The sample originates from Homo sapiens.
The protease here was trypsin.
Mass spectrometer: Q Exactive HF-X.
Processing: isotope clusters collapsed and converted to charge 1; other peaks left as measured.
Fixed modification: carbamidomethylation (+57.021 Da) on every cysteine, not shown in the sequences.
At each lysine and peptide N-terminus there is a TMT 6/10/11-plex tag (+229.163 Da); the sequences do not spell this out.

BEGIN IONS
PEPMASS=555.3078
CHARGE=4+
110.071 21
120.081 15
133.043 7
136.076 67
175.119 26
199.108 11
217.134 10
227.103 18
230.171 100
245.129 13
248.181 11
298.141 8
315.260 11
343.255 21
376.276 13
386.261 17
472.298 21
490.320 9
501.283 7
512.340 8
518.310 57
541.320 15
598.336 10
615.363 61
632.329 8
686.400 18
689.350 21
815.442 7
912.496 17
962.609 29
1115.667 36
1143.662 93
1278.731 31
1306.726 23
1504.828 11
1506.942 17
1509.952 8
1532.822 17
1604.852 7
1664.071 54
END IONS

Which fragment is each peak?
120.081  imm F
133.043  imm C(cam)
136.076  imm Y
175.119  y1
199.108  int(PE-28)
217.134  int(PF-28)
227.103  int(PE)
230.171  intact tag
245.129  int(PF)
298.141  int(PEA)
315.260  a1
343.255  b1
472.298  b2
501.283  y4-17
512.340  int(GPK)
518.310  y4
598.336  y5-17
615.363  y5
632.329  b3
686.400  y6
689.350  b4
815.442  y7
912.496  y8
1115.667  a6
1143.662  b6
1278.731  a7
1306.726  b7
1504.828  a9
1532.822  b9

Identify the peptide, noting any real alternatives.
IECGPKYPEAPPFVR
Conf.: 0.99

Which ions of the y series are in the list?
y1, y4, y5, y6, y7 and y8.

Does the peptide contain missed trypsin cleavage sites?
Total missed: 1 (after K6).